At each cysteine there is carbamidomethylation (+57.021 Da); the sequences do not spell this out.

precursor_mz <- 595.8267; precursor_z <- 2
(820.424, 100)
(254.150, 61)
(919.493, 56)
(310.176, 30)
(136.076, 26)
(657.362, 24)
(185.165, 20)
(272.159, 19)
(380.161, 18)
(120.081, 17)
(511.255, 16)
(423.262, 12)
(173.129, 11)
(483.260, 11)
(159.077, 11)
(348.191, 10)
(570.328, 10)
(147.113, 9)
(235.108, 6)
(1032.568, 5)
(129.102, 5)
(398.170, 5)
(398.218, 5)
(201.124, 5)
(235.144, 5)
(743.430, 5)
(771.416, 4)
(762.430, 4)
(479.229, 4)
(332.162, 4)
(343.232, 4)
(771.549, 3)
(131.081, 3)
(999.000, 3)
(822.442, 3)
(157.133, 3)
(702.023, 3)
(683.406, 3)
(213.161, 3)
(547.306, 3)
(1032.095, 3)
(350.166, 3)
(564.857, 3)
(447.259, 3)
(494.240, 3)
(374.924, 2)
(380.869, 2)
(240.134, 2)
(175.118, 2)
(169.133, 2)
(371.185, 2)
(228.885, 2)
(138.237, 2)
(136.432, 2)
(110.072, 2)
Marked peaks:
147.113: y1
310.176: y2
423.262: y3
570.328: y4
657.362: y5
820.424: y6
919.493: y7
1032.568: y8
159.077: b2
272.159: b3
129.102: y1-H2O
254.150: b3-H2O
131.081: a2
173.129: internal-SL-CO
185.165: internal-LV-CO
201.124: internal-SL
213.161: internal-LV
235.108: internal-SF
348.191: internal-SFL
380.161: internal-YSF-H2O
398.170: internal-YSF
511.255: internal-YSFL
120.081: immonium F
136.076: immonium Y
ID: ASLVYSFLYK - very strong, 99%
Calculated mass: 1189.6383 Da | Intensity explained: 83% | Cleavages seen: 8 of 9 | Source protein: AP-1 complex subunit mu-2 (AP1M2, Q9Y6Q5) | Position in protein: 77-86 | Measured neutral mass: 1189.639 Da | Order not shown by the fragments: A1-S2

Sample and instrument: This one is from Homo sapiens. For these spectra the fragmentation method was HCD.